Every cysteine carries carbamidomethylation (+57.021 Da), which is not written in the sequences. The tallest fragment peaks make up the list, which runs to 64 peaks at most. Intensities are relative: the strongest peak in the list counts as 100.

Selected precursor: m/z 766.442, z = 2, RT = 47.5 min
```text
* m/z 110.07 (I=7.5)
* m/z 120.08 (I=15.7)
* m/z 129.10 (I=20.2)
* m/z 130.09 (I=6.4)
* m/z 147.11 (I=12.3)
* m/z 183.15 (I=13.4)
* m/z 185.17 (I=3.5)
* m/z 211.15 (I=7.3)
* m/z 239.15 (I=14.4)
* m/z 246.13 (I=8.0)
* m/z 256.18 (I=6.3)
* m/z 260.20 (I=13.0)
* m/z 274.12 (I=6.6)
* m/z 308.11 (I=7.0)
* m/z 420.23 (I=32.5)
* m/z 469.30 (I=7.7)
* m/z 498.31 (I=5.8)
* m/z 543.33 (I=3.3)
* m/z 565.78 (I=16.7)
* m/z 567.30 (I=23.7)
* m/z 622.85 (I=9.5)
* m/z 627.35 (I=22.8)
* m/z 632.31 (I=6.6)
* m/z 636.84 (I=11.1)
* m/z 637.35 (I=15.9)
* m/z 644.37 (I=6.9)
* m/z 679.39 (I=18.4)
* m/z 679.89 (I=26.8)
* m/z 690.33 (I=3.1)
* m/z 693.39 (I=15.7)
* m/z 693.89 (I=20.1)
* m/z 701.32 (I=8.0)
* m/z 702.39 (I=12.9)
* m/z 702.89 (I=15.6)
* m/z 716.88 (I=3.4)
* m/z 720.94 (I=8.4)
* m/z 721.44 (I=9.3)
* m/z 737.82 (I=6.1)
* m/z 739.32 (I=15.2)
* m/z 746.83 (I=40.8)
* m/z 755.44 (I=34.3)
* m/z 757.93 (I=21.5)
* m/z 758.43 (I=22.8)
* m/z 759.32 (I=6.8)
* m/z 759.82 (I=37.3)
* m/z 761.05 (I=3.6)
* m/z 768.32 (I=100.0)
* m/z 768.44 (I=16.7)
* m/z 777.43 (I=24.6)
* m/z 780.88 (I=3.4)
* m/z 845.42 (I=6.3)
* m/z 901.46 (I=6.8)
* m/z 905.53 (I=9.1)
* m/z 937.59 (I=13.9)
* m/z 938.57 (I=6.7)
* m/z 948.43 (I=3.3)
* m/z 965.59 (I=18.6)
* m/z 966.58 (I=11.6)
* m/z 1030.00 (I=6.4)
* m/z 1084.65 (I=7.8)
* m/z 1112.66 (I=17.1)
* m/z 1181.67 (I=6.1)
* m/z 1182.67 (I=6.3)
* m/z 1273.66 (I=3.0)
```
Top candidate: VRELEKPIFCLK 99%
Share of listed intensity explained: 45%
Backbone bonds with an ion: 8 of 11
From protein: Protein unc-13 homolog D (UNC13D, Q70J99)
Protein's organism: Homo sapiens
Peak assignments: Imm-F 120.08, y1-H2O 129.10, y1-NH3 130.09, y1 147.11, b2-NH3 239.15, b2 256.18, y2 260.20, y3 420.23, b4 498.31, y4 567.30, b5 627.35, b10++ 636.84, b10++ M+1 637.35, b11++ 693.39, b11++ M+1 693.89, b6 755.44, parent-NH3++ 757.93, parent-NH3++ M+1 758.43, y6 777.43, y7 905.53, a8 937.59, b8 965.59, a9 1084.65, b9 1112.66

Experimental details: Sample source (organism): Homo sapiens. Experimental condition: extract: whole proteome; method: triplex SILAC (light/medium/heavy), basic reversed-phase fractionation, Q Exactive; silac mix: light DMSO, medium lenalidomide 1 uM, heavy lenalidomide 10 uM; fraction: 14. Protein digestion was performed with trypsin. Dissociation method: HCD.